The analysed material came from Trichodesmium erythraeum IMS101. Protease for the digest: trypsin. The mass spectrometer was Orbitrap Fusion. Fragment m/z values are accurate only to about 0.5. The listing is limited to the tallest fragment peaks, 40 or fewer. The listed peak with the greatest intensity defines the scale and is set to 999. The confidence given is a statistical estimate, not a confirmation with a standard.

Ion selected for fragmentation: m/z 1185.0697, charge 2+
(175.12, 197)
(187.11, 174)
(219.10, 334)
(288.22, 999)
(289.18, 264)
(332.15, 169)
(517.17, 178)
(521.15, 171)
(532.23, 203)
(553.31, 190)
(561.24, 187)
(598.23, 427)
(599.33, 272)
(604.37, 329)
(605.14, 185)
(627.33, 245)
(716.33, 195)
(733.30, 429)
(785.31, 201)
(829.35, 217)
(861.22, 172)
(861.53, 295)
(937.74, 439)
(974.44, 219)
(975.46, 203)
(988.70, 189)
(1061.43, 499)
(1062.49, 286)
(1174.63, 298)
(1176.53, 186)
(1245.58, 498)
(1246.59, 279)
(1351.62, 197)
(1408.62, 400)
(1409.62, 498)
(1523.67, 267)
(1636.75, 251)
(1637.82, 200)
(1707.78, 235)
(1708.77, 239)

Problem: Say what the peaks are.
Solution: 175.12 -> y1 +R, 288.22 -> y2 +I, 517.17 -> y5 +GGD, 604.37 -> y6 +S, 861.53 -> y8 +QE, 974.44 -> y9 +L, 1061.43 -> y10 +S, 1174.63 -> y11 +L, 1245.58 -> y12 +A, 1408.62 -> y13 +Y, 1523.67 -> y14 +D, 1707.78 -> y16 +AL, 219.10 -> b2 +M(ox)A, 532.23 -> b5-17, 829.35 -> b8-17, 521.15 -> a5, 716.33 -> b7-17 or y7-17, 733.30 -> y7 or b7, 1636.75 -> y15 or b15, 1062.49 -> y10 isotope, 1246.59 -> y12 isotope, 1708.77 -> y16 isotope

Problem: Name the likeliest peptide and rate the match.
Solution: M(ox)ANTDLALDYALSLQESGGDIR (confidence 99%)

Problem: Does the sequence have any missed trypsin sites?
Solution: Zero missed sites.

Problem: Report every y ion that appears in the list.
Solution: y1, y2, y5, y6, y8, y9, y10, y11, y12, y13, y14 and y16.

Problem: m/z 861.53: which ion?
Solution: m/z 861.53, ion y8, the last 8 residues (QESGGDIR), charge 1+.